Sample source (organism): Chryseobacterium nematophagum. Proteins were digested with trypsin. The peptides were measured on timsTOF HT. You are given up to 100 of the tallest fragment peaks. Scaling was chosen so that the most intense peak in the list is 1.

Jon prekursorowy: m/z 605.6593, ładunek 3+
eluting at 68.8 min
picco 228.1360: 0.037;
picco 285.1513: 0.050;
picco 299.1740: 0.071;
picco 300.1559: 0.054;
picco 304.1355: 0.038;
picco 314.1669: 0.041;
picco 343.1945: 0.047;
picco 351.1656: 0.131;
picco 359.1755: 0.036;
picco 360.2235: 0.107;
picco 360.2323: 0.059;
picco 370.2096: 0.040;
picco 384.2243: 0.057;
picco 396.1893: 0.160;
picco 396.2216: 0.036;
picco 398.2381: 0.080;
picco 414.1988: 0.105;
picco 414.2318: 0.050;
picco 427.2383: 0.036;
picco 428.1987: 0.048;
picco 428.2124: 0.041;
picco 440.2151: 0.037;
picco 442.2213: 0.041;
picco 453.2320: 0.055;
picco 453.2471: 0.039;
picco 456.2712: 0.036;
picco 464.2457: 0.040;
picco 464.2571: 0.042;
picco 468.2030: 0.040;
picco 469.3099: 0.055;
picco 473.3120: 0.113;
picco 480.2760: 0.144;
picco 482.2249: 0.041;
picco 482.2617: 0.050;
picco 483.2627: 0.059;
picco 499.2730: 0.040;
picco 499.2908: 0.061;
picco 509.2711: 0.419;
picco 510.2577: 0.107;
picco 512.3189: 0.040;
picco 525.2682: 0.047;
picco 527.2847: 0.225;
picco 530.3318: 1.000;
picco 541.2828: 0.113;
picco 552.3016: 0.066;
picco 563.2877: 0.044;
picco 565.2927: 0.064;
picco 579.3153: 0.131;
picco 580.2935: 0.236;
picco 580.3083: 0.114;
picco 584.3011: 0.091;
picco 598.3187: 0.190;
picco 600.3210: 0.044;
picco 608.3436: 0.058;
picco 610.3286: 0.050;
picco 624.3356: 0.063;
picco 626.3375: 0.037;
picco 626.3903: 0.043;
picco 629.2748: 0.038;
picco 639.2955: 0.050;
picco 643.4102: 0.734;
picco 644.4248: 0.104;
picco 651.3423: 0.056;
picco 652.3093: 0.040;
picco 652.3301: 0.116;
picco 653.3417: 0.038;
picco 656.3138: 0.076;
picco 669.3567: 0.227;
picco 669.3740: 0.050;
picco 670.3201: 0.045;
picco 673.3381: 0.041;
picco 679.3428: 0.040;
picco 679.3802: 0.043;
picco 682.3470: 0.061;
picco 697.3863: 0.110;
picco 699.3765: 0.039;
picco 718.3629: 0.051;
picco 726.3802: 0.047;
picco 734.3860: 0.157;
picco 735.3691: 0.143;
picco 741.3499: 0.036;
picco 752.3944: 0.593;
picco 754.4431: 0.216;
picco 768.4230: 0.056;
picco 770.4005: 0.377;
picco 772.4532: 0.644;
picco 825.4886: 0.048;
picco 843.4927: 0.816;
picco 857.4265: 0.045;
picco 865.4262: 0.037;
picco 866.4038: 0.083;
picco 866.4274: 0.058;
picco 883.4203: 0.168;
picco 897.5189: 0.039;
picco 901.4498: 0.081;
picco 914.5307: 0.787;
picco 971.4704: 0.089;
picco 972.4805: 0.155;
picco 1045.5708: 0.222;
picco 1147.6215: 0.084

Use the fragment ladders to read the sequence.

Precursor record: m/z 605.6593 | charge 3+ | neutral mass 1813.956 Da.

Beginning at water plus a proton (19.018), read the y ions from the C-terminus:
y(n) 360.2235: +341.2057 = an open gap
y(n) 473.3120: +113.0885 = L/I
y(n) 530.3318: +57.0198 = G
y(n) 643.4102: +113.0784 = L/I
y(n) 772.4532: +129.0430 = E
y(n) 843.4927: +71.0395 = A
y(n) 914.5307: +71.0380 = A
y(n) 1045.5708: +131.0401 = M
From: last y ion; to: whole peptide (MH+); difference: 769.39 = an open gap

b series | from N-terminus | start H+ (1.007):
b(n) 300.1559: +299.1486 = a gap that fits L/I + W (order open)
b(n) 414.1988: +114.0429 = N
b(n) 527.2847: +113.0859 = L/I
b(n) 598.3187: +71.0340 = A
b(n) 669.3567: +71.0380 = A
b(n) 770.4005: +101.0438 = T
b(n) 901.4498: +131.0493 = M
b(n) 972.4805: +71.0307 = A

That gives <gap 299.1486>NLAATMAAELGL<gap 341.2057>; these steps do not settle the rest. Leu and Ile weigh the same, so both are written L.

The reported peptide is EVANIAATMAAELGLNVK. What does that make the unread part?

299.1486 Da is EVA, whose residues add up to 299.148.
341.2057 Da is NVK, whose residues add up to 341.206.
Peptide mass: 1813.961 Da (calculated).

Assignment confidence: 0.99
Fragment assignments: 228.14 = internal-NI; 299.17 = internal-ANI; 300.16 = b3; 343.19 = y3-17; 360.22 = y3; 370.21 = internal-ANIA; 384.22 = internal-GLNV; 396.19 = b4-18; 398.24 = internal-VANI; 414.20 = b4; 473.31 = y4; 499.29 = a5; 509.27 = b5-18; 510.26 = b5-17; 527.28 = b5; 530.33 = y5; 565.29 = y11-17^2+; 580.31 = b6-18; 598.32 = b6; 600.32 = y12-18^2+; 626.39 = y6-17; 643.41 = y6; 651.34 = b7-18; 652.33 = b7-17; 669.36 = b7; 752.39 = b8-18; 754.44 = y7-18; 770.40 = b8; 772.45 = y7; 825.49 = y8-18; 843.49 = y8; 901.45 = b9; 914.53 = y9; 972.48 = b10; 1045.57 = y10